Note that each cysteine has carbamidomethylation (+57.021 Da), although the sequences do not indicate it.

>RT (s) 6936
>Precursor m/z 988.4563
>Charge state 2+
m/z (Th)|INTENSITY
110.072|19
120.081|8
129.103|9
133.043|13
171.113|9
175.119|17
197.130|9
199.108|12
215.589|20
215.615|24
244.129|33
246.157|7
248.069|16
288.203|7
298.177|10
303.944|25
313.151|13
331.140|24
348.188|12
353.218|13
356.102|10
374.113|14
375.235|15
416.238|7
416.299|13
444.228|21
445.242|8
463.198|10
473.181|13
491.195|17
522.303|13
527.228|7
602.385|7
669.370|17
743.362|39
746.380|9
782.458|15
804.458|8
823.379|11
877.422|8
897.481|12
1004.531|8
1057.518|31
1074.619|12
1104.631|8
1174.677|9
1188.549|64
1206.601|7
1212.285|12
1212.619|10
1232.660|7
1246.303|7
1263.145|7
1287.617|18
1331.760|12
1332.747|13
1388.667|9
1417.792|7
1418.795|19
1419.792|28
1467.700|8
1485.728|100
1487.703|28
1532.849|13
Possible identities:
1. SGVSCPTVMCDIFFSLR (99%)
Mods: only the fixed ones
Chemical formula: C85H134N22O26S3
Calculated monoisotopic mass: 1974.9002 Da
Precursor mass error: -1.1 ppm
Share of listed intensity explained: 52%
Bond coverage: 14 of 16
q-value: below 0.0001
From protein: Ras GTPase-activating protein 3 (Rasa3, Q60790)
Location: 444-460
Measured neutral mass: 1974.898 Da
Order taken from the database: S1-V3
Peak labels: 1485.728 is y12 | 1188.549 is y9 | 743.362 is y12(2+) | 244.129 is b3 | 1057.518 is y8 | 1287.617 is y10 | 175.119 is y1 | 669.370 is y5 | 491.195 is b5 | 248.069 is internal SC | 375.235 is y3 | 782.458 is y6 | 473.181 is b5-H2O | 133.043 is C(cam) immonium | 313.151 is b4-H2O | 522.303 is y4 | 199.108 is internal PT | 897.481 is y7 | 823.379 is y13(2+) | 298.177 is internal PTV | 463.198 is a5 | 1388.667 is y11 | 171.113 is internal PT-CO | 120.081 is F immonium | 1467.700 is y12-H2O | 288.203 is y2

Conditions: Derived from Mus musculus. Sample conditions: genotype: wild type; health: healthy. The digesting enzyme was trypsin. Fragmentation by HCD; spectra measured on Q Exactive HF-X.